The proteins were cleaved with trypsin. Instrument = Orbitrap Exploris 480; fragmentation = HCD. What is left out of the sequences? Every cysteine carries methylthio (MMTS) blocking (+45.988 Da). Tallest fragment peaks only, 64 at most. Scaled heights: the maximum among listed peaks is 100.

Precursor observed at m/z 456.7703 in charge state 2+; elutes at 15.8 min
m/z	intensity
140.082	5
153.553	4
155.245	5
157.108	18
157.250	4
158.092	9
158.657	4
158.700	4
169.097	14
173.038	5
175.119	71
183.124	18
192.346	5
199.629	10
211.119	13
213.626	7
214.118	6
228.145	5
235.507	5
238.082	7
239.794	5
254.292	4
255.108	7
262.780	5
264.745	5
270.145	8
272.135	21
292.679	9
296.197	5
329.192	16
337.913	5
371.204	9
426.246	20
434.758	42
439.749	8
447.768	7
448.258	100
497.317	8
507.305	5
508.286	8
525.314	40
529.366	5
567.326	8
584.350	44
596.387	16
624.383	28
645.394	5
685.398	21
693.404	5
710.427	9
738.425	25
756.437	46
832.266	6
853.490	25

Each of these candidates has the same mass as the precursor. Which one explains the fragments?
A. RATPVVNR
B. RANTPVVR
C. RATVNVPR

A
Count of matched b and y ions: 12 for A, 5 for B and 8 for C.

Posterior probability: 99%
Peak labels:
448.258	parent-NH3²⁺
175.119	y1
756.437	y7
584.350	y5
525.314	b5
624.383	b6
738.425	b7
685.398	y6
272.135	y2-NH3
426.246	b4
157.108	y1-H2O
329.192	b3
596.387	a6
211.119	b2-NH3
158.092	y1-NH3
371.204	y3-NH3
710.427	a7
292.679	y5²⁺
508.286	b5-NH3
497.317	a5
270.145	internal ATP
567.326	y5-NH3
213.626	b4²⁺
447.768	parent-H2O²⁺
214.118	internal VN
507.305	b5-H2O
228.145	b2
296.197	internal PVV